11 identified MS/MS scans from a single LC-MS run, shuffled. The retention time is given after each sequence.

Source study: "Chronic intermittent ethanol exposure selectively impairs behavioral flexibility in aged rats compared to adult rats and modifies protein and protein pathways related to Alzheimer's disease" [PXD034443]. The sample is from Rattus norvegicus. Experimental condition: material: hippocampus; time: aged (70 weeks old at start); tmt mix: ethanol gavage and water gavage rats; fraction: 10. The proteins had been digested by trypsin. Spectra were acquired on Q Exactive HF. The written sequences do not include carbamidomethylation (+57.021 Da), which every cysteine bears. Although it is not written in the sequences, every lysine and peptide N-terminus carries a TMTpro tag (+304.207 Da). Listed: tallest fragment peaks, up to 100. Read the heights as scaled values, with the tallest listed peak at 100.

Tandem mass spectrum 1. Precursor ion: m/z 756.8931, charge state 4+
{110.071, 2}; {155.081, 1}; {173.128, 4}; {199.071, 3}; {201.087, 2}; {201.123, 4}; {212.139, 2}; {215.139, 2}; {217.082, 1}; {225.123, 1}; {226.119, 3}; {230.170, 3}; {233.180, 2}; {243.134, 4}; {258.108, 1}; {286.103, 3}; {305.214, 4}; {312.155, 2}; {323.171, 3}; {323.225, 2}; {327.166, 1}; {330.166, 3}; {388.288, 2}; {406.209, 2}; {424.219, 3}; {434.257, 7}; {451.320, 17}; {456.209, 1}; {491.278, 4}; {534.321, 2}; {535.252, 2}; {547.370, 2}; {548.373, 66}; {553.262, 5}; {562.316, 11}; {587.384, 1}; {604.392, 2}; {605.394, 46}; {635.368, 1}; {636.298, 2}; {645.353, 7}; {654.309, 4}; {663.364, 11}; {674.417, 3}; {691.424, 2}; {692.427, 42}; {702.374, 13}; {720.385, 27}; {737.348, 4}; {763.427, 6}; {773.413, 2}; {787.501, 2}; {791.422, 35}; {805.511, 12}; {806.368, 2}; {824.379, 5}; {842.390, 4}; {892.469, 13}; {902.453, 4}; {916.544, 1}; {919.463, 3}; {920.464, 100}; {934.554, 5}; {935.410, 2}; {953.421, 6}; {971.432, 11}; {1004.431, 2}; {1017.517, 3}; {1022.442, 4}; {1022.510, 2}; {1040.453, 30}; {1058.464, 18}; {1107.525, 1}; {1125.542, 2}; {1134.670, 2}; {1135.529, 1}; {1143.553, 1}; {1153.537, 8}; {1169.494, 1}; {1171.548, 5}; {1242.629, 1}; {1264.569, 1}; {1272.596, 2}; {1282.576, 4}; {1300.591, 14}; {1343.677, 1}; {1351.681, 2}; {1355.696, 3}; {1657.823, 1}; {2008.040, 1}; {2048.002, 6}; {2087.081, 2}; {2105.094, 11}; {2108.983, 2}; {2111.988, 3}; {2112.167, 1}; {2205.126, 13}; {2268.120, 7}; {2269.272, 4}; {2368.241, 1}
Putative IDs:
1. EGATGAEPPQTETTSESLELSGPK (99%)
Peak identities: y_1 (451.320); y_2 (548.373); y_3 (605.394); y_4 (692.427); y_5 (805.511); y_6 (934.554); y_8 (1134.670); y_16 (2008.040); y_17 (2105.094); b_1 (434.257); b_2 (491.278); b_3 (562.316); b_4 (663.364); b_5 (720.385); b_6 (791.422); b_7 (920.464); b_8 (1017.517); b_10 (1242.629); b_11 (1343.677); y_3-H2O (587.384); y_4-H2O (674.417); y_5-H2O (787.501); y_6-H2O (916.544); y_17-H2O (2087.081); b_4-H2O (645.353); b_5-H2O (702.374); b_6-H2O (773.413); b_7-H2O (902.453); a_3 (534.321); a_4 (635.368); a_6 (763.427); a_7 (892.469); internal-GP (155.081); internal-SL-CO (173.128); internal-SE-H2O (199.071); internal-AE (201.087); internal-SL (201.123); internal-LE-CO (215.139); internal-SE (217.082); internal-LE-H2O (225.123); internal-PQ (226.119); internal-LE (243.134); internal-GAE (258.108); internal-ESL-H2O (312.155); internal-PPQ (323.171); internal-PQT (327.166); internal-ESL (330.166); internal-PPQT (424.219); internal-PQTE (456.209); internal-PPQTE (553.262); internal-PPQTET (654.309); cleaved tag (305.214)
Eluted at 61.7 min

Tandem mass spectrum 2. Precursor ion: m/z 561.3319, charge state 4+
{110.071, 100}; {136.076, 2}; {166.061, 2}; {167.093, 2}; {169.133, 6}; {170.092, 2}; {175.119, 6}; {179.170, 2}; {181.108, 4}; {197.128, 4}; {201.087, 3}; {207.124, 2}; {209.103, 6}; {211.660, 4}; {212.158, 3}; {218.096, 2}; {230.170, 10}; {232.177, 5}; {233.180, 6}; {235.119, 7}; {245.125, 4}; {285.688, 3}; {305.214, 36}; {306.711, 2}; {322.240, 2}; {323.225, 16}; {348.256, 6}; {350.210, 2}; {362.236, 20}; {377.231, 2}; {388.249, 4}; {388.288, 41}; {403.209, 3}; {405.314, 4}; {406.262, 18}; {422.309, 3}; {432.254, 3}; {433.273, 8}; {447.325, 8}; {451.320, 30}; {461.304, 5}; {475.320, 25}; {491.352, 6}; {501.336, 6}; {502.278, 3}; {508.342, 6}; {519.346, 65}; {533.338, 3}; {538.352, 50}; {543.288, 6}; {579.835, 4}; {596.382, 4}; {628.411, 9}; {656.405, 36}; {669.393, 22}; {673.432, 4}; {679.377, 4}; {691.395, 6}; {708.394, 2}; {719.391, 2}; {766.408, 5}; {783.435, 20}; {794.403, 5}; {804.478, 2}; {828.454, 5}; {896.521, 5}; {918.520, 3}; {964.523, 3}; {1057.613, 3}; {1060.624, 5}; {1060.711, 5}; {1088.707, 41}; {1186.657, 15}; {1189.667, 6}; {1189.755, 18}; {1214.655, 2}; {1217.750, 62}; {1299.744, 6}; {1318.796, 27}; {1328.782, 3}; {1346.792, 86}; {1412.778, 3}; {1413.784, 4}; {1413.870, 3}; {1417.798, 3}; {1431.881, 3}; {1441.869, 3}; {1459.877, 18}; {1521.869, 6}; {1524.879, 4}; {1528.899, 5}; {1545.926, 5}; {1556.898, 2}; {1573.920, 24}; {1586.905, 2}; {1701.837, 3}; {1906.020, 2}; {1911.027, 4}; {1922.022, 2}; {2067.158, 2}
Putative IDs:
1. TLHKEELNMSK (99%)
Peak identities: y_1 (451.320); y_2 (538.352); y_3 (669.393); y_4 (783.435); y_5 (896.521); y_8 (1586.905); b_1 (406.262); b_2 (519.346); b_3 (656.405); b_4 (1088.707); b_5 (1217.750); b_6 (1346.792); b_7 (1459.877); b_8 (1573.920); y_4-NH3 (766.408); b_2-H2O (501.336); b_6-H2O (1328.782); b_7-H2O (1441.869); b_8-NH3 (1556.898); a_2 (491.352); a_3 (628.411); a_4 (1060.711); a_5 (1189.755); a_6 (1318.796); a_7 (1431.881); a_8 (1545.926); internal-KEE (691.395); internal-KEEL (804.478); internal-HKEE (828.454); immonium H (110.071); cleaved tag (305.214)
Eluted at 42.6 min

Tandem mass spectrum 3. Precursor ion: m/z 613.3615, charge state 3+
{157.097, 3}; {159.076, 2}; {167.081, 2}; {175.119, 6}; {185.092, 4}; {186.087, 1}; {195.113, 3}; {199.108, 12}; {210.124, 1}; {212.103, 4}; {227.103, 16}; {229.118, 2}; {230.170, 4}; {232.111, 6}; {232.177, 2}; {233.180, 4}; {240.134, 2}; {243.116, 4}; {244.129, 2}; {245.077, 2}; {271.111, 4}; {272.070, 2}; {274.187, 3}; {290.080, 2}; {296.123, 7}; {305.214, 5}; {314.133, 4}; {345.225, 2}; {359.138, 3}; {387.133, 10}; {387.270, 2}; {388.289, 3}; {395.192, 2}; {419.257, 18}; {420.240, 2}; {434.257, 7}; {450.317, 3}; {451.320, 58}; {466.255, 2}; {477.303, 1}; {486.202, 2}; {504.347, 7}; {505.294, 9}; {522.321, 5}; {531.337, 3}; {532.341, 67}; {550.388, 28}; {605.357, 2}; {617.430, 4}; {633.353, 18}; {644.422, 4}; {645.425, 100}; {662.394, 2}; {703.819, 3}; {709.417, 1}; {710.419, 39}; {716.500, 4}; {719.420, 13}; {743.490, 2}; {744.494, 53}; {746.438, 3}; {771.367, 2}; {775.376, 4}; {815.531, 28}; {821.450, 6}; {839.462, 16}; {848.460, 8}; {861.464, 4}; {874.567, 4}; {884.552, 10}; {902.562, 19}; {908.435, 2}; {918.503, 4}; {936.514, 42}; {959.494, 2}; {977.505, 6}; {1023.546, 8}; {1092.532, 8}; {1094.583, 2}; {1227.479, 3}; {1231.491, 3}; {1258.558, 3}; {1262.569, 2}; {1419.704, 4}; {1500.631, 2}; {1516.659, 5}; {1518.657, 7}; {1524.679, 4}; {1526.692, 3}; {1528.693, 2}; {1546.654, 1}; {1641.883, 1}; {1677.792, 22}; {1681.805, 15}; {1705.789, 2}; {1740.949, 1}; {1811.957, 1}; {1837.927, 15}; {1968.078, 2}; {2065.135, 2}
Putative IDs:
1. NILVASPECVK (99%)
Peak identities: y_1 (451.320); y_2 (550.388); y_3 (710.419); y_4 (839.462); y_5 (936.514); y_6 (1023.546); y_7 (1094.583); b_1 (419.257); b_2 (532.341); b_3 (645.425); b_4 (744.494); b_5 (815.531); b_6 (902.562); y_4-H2O (821.450); y_5-H2O (918.503); b_6-H2O (884.552); a_2 (504.347); a_3 (617.430); a_4 (716.500); a_6 (874.567); internal-SP-CO (157.097); internal-AS (159.076); internal-SP-H2O (167.081); internal-SP (185.092); internal-PE-CO (199.108); internal-PE (227.103); internal-EC-H2O (272.070); internal-EC (290.080); internal-SPE-H2O (296.123); internal-SPE (314.133); internal-PEC (387.133); internal-PECV (486.202); cleaved tag (305.214)
Further peaks fit a co-eluting peptide: EAQLDEEGQFLVR, charge 3, m/z 613.33; its peaks: y_1 (175.119); y_2 (274.187); y_3 (387.270); b_2 (505.294); b_3 (633.353); y_5 (662.394); y_6 (719.420); b_4 (746.438); y_7 (848.460); b_5 (861.464); y_8 (977.505); y_9 (1092.532)
Eluted at 67.0 min

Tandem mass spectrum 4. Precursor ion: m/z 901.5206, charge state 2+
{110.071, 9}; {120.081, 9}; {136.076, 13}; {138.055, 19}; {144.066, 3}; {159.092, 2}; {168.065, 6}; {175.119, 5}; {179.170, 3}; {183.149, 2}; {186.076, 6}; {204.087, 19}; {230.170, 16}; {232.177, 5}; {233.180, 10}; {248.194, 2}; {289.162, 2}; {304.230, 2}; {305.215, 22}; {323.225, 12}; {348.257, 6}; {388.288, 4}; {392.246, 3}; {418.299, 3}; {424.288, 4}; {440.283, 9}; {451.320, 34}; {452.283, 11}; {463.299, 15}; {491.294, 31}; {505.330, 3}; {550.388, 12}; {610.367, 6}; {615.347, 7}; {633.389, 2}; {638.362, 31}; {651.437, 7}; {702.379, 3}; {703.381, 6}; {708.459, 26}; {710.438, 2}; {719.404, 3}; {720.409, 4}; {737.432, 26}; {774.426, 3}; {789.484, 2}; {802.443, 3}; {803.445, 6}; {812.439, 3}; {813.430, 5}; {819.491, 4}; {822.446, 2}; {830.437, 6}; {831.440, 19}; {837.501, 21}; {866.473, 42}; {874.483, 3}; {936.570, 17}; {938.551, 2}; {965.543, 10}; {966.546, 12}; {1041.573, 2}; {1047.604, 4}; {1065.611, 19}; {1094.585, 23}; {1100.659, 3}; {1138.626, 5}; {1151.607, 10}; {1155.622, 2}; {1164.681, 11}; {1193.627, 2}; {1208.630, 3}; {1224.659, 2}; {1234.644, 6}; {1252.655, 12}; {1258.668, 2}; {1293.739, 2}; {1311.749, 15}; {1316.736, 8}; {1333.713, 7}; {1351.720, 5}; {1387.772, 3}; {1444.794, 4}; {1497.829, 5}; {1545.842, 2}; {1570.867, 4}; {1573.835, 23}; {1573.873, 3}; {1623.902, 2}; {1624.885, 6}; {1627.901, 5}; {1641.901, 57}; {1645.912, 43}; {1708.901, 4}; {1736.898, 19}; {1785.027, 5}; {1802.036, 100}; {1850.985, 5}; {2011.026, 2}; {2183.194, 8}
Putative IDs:
1. WFVEVEGTVK (99%)
Peak identities: y_1 (451.320); y_2 (550.388); y_3 (651.437); y_4 (708.459); y_5 (837.501); y_6 (936.570); y_7 (1065.611); y_8 (1164.681); y_9 (1311.749); b_1 (491.294); b_2 (638.362); b_3 (737.432); b_4 (866.473); b_5 (965.543); b_6 (1094.585); b_7 (1151.607); b_8 (1252.655); b_9 (1351.720); y_5-H2O (819.491); y_7-H2O (1047.604); y_9-H2O (1293.739); b_8-H2O (1234.644); b_9-H2O (1333.713); a_1 (463.299); a_2 (610.367); a_8 (1224.659); precursor (1802.036); immonium F (120.081); immonium W (159.092); cleaved tag (305.215); b_5 isotope (966.546)
Eluted at 84.5 min

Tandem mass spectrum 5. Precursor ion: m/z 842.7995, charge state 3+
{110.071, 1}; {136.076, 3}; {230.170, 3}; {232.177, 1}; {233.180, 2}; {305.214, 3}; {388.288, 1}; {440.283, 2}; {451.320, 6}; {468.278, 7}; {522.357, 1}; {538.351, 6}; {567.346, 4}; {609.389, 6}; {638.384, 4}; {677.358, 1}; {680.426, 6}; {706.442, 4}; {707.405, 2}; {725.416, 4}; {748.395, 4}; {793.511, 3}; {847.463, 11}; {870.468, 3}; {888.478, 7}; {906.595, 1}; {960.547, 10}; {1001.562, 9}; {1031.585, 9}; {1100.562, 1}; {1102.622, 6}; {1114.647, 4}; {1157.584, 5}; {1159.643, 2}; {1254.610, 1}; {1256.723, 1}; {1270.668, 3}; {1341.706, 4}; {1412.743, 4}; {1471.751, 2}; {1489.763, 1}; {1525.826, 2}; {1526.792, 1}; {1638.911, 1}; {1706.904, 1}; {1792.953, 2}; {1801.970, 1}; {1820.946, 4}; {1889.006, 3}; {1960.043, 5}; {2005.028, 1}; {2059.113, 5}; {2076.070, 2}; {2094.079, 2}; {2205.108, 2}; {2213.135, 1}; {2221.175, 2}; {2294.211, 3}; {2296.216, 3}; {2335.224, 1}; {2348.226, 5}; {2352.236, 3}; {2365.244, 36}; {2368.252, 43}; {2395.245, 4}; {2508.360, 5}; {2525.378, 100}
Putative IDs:
1. WADAVIAAGGDGTMLLAASK (99%)
Peak identities: y_1 (451.320); y_2 (538.351); y_3 (609.389); y_4 (680.426); y_5 (793.511); y_6 (906.595); b_3 (677.358); b_4 (748.395); b_5 (847.463); b_6 (960.547); b_7 (1031.585); b_8 (1102.622); b_9 (1159.643); b_13 (1489.763); b_19 (2076.070); b_13-H2O (1471.751); cleaved tag (305.214)
Eluted at 97.8 min

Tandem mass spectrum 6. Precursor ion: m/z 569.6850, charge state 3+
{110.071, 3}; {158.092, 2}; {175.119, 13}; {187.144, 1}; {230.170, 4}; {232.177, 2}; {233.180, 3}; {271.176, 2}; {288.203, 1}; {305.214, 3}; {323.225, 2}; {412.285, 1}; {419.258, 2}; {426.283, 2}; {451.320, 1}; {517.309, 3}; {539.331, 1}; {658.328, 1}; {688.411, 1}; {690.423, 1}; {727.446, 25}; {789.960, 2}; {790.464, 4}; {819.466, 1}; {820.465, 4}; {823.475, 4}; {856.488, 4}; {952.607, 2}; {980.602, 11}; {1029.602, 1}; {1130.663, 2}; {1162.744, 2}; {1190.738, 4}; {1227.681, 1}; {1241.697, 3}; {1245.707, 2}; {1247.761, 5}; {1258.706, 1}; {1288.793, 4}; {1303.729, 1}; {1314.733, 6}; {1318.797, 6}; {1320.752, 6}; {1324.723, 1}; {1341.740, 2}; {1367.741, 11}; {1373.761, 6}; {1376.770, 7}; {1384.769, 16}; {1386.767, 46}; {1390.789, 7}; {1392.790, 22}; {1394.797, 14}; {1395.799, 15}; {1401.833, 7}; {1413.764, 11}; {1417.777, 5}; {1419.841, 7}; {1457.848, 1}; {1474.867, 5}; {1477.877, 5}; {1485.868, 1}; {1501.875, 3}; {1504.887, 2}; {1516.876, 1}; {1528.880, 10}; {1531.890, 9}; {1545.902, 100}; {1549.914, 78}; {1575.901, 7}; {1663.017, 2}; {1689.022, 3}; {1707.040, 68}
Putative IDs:
1. NKEPLGATIR (99%)
Peak identities: y_1 (175.119); y_2 (288.203); y_5 (517.309); y_7 (727.446); y_8 (856.488); y_9 (1288.793); b_1 (419.258); b_2 2+ (426.283); b_3 (980.602); b_4 2+ (539.331); b_5 (1190.738); b_6 (1247.761); b_7 (1318.797); b_8 (1419.841); y_1-NH3 (158.092); y_2-NH3 (271.176); b_8-H2O (1401.833); a_3 (952.607); a_5 (1162.744); precursor (1707.040); cleaved tag (305.214)
Eluted at 39.2 min

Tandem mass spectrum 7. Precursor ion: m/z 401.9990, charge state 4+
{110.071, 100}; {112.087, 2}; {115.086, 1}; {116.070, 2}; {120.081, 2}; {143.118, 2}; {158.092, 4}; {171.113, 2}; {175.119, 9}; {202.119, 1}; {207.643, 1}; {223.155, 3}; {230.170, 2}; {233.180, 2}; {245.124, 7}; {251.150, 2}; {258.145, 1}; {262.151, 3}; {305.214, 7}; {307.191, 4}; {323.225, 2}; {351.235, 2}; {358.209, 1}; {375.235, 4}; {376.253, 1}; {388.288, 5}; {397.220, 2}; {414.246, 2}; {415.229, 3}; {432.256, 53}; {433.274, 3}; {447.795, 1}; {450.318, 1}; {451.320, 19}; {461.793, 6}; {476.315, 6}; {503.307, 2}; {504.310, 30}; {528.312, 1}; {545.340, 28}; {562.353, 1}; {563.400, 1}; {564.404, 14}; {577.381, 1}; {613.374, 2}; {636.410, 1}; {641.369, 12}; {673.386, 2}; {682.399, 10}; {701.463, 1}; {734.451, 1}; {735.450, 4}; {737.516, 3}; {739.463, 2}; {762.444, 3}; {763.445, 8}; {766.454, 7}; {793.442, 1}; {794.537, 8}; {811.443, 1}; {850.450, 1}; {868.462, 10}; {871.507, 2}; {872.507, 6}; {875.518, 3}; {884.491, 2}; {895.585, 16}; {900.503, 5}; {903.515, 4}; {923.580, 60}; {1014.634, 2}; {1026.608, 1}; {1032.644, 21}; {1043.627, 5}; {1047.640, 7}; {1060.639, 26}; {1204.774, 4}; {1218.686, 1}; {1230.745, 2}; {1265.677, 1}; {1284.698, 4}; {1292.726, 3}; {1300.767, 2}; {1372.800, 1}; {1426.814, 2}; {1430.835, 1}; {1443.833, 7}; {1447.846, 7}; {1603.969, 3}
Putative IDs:
1. KGEHLGLSR (99%)
Peak identities: y_1 (175.119); y_2 (262.151); y_3 (375.235); y_4 (432.256); y_5 (545.340); y_6 (682.399); y_7 (811.443); y_8 (868.462); b_1 (737.516); b_2 (794.537); b_3 (923.580); b_4 (1060.639); b_6 (1230.745); y_1-NH3 (158.092); y_2-NH3 (245.124); y_3-NH3 (358.209); y_4-H2O (414.246); y_4-NH3 (415.229); y_5-NH3 (528.312); y_7-H2O 2+ (397.220); y_8-H2O (850.450); a_3 (895.585); a_4 (1032.644); internal-LG-CO (143.118); internal-LG (171.113); internal-HL-CO (223.155); internal-HL (251.150); internal-GLS (258.145); immonium H (110.071); immonium R-NH3 (112.087); cleaved tag (305.214)
Eluted at 28.9 min

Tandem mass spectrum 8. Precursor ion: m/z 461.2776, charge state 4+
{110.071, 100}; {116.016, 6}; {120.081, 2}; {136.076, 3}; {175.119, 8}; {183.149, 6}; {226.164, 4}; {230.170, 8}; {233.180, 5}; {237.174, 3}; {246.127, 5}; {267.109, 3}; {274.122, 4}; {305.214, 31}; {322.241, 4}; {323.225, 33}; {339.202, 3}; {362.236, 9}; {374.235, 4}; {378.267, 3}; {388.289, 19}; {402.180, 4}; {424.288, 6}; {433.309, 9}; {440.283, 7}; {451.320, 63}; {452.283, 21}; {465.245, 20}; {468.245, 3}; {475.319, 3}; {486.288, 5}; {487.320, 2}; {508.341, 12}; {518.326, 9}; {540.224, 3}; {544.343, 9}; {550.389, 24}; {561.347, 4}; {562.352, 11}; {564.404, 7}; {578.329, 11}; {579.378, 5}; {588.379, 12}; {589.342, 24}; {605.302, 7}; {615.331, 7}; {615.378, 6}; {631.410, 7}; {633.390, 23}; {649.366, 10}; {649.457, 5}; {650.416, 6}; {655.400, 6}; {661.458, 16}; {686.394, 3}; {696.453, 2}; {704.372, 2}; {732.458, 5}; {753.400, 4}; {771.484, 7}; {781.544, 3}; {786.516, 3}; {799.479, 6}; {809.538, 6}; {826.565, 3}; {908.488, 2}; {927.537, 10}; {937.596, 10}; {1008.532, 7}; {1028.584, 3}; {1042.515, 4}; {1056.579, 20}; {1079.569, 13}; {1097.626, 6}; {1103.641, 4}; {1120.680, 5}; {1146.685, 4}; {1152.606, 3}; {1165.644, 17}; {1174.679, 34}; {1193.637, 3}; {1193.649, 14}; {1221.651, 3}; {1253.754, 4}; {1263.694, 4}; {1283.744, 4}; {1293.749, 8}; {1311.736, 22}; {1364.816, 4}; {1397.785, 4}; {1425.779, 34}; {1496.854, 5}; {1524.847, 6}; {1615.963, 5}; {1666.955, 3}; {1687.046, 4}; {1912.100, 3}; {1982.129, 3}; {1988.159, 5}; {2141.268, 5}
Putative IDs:
1. FHPLQEHVVK (99%)
Peak identities: y_1 (451.320); y_1 2+ (226.164); y_2 (550.389); y_3 (649.457); y_4 (786.516); y_8 (1253.754); b_1 (452.283); b_2 (589.342); b_3 (686.394); b_4 (799.479); b_5 (927.537); b_6 (1056.579); b_7 (1193.637); y_1-H2O (433.309); a_1 (424.288); a_2 (561.347); a_4 (771.484); a_6 (1028.584); a_7 (1165.644); internal-PLQ (339.202); internal-EHVV (465.245); internal-PLQE (468.245); internal-PLQEH (605.302); internal-PLQEHV (704.372); immonium H (110.071); immonium F (120.081); cleaved tag (305.214)
Eluted at 41.5 min

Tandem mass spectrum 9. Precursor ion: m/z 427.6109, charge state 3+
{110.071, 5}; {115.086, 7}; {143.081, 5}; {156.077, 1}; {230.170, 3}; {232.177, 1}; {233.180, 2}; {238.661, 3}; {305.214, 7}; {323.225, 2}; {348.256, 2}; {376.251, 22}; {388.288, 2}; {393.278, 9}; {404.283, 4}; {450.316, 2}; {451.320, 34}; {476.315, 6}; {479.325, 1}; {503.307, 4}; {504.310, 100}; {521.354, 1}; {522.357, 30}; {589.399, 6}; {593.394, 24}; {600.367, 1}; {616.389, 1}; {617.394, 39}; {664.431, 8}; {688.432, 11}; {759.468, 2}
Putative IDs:
1. AQIAAAK (99%)
Peak identities: y_1 (451.320); y_2 (522.357); y_3 (593.394); y_4 (664.431); b_1 (376.251); b_2 (504.310); b_3 (617.394); b_4 (688.432); b_5 (759.468); b_3-NH3 (600.367); a_1 (348.256); a_2 (476.315); a_3 (589.399); internal-AA-CO (115.086); internal-AA (143.081); cleaved tag (305.214)
Eluted at 39.6 min

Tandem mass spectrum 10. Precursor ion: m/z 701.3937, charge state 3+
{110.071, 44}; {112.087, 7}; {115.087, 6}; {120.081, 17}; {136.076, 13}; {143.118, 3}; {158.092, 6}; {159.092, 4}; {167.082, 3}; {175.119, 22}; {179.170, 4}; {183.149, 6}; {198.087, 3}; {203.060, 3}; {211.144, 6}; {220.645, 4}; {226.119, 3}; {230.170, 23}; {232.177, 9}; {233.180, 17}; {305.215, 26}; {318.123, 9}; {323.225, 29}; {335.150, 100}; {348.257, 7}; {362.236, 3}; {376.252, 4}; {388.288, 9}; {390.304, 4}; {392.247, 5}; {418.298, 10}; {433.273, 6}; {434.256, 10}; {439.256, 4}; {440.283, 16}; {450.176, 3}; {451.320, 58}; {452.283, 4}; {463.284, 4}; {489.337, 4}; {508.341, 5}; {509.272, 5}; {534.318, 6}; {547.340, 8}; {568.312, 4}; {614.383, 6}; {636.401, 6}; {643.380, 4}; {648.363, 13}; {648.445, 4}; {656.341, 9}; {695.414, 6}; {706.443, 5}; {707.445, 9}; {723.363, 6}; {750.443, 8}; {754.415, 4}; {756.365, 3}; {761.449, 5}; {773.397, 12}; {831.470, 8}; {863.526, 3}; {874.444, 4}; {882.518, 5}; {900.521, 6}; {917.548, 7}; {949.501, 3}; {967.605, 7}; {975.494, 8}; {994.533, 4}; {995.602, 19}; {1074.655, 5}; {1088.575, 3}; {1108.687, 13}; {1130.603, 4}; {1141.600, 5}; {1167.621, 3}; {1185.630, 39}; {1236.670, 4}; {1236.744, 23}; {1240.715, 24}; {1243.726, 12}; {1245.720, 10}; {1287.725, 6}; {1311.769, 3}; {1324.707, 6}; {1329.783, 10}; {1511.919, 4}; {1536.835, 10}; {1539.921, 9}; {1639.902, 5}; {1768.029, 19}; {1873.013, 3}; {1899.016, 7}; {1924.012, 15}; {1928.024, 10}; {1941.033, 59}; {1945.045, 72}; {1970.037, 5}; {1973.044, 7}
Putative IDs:
1. SAANIRPLTTPLLDCR (99%)
Peak identities: y_1 (175.119); y_2 (335.150); y_3 (450.176); y_6 (773.397); y_7 (874.444); y_8 (975.494); y_9 (1088.575); y_10 (1185.630); y_14 (1639.902); b_1 (392.247); b_2 (463.284); b_3 (534.318); b_4 (648.363); b_5 (761.449); b_6 (917.548); b_10 (1329.783); b_12 (1539.921); b_14 (1768.029); y_1-NH3 (158.092); y_2-NH3 (318.123); y_6-NH3 (756.365); y_10-H2O (1167.621); y_11-NH3 (1324.707); b_6-NH3 (900.521); b_10-H2O (1311.769); a_12 (1511.919); internal-PLLD (439.256); immonium R-NH3 (112.087); cleaved tag (305.215)
Eluted at 63.0 min

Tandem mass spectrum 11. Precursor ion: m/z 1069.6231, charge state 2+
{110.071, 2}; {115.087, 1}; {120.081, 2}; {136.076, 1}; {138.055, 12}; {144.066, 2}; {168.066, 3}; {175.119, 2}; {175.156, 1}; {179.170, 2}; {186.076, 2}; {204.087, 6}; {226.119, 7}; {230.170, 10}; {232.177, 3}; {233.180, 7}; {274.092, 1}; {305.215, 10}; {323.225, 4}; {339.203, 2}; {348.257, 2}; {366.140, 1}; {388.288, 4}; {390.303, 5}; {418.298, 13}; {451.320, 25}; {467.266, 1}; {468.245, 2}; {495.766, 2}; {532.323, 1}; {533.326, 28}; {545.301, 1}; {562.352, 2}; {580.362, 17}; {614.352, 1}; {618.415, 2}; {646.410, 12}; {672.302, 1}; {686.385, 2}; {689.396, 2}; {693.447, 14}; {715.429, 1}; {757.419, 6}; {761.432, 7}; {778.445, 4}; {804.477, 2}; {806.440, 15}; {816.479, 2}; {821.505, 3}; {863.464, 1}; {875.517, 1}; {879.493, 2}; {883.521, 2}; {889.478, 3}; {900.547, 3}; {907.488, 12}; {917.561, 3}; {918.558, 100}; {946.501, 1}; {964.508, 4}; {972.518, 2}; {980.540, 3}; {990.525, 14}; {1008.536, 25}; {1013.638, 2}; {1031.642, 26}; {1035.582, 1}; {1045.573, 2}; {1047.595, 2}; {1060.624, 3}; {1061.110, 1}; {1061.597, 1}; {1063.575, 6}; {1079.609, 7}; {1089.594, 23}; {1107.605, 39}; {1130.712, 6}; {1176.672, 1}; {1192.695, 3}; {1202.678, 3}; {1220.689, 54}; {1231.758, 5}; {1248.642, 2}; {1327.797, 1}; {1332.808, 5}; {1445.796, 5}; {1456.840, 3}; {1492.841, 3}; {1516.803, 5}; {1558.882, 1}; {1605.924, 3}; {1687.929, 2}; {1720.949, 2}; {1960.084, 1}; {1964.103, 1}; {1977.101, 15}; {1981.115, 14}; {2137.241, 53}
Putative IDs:
1. LDLCTTVLPQIEK (99%)
Peak identities: y_1 (451.320); y_2 (580.362); y_3 (693.447); y_4 (821.505); y_5 (918.558); y_6 (1031.642); y_7 (1130.712); y_8 (1231.758); y_9 (1332.808); y_10 (1492.841); y_11 (1605.924); y_12 (1720.949); b_1 (418.298); b_2 (533.326); b_3 (646.410); b_4 (806.440); b_5 (907.488); b_6 (1008.536); b_7 (1107.605); b_8 (1220.689); b_10 (1445.796); b_11 (1558.882); b_12 (1687.929); y_2-H2O (562.352); y_4-NH3 (804.477); y_5-H2O (900.547); y_6-H2O (1013.638); b_5-H2O (889.478); b_6-H2O (990.525); b_7-H2O (1089.594); b_8-H2O (1202.678); a_1 (390.303); a_3 (618.415); a_4 (778.445); a_5 (879.493); a_6 (980.540); a_7 (1079.609); a_8 (1192.695); precursor-H2O 2+ (1060.624); precursor-NH3 2+ (1061.110); internal-PQ (226.119); internal-LPQ (339.203); internal-PQIE (468.245); cleaved tag (305.215)
Eluted at 89.4 min